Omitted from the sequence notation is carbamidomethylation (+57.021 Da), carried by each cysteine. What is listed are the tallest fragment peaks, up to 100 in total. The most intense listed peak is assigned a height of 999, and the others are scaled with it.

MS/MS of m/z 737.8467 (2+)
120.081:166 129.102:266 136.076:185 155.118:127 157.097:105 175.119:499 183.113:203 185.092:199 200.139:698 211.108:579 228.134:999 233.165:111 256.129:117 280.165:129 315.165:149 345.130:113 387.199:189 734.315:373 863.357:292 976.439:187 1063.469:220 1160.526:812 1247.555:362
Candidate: not identified

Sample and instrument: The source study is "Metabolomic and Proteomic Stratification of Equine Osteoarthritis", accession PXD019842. The sample material stems from Equus caballus. Conditions of this sample: material: synovial fluid; extract: ProteoMiner depleted. Proteins were subjected to digestion with trypsin. Run on Q Exactive.